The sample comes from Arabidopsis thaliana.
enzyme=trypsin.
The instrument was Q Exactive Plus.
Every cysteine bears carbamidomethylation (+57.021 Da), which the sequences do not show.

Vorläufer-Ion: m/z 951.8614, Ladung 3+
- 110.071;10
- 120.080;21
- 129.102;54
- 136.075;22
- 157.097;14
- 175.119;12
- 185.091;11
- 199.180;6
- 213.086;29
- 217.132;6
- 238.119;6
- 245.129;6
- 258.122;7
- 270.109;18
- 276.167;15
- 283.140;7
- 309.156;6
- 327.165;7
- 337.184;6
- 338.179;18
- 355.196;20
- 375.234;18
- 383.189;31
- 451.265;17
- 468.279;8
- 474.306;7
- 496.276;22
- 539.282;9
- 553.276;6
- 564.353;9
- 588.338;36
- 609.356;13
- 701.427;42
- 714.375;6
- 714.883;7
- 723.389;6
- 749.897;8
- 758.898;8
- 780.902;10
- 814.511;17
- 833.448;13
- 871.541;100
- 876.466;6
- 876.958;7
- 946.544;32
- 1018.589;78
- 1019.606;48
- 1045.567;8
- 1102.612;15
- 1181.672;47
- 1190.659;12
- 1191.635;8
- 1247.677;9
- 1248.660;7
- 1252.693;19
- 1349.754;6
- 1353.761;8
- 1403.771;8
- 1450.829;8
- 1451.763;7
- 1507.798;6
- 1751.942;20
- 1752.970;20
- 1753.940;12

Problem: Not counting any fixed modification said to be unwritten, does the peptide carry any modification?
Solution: No, none.

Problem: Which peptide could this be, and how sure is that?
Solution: GVPDGLIISHLPFGPTAYFGLLNVVTR (0.99)

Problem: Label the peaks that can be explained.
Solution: 871.541 (y8) | 1018.589 (y9) | 129.102 (a2) | 1181.672 (y10) | 701.427 (y6) | 588.338 (y5) | 383.189 (PDGL internal) | 213.086 (PD internal) | 496.276 (PDGLI internal) | 136.075 (Y immonium) | 120.080 (F immonium) | 1751.942 (y16) | 1252.693 (y11) | 270.109 (PDG internal) | 338.179 (ISH internal) | 375.234 (y3) | 814.511 (y7) | 451.265 (IISH internal) | 276.167 (y2) | 1102.612 (b11) | 157.097 (b2) | 609.356 (PDGLII internal) | 175.119 (y1) | 1190.659 (b23++) | 185.091 (PD-CO internal) | 110.071 (H immonium) | 539.282 (b6) | 1450.829 (y13) | 1353.761 (y12) | 1403.771 (b14) | 474.306 (y4) | 327.165 (GPTA internal) | 217.132 (PF-CO internal) | 245.129 (PF internal) | 876.466 (y16++) | 1507.798 (y14)

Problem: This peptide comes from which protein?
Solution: (thale cress) hypothetical protein (AT9943_LOCUS4530, A0A7G2E270), residues 151 to 177; the same sequence is also encoded elsewhere (other genes: 1).

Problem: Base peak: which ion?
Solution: The peak at m/z 871.541 comes from y8, that is, the last 8 residues (GLLNVVTR), charge 1+.

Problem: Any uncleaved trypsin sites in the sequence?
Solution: None.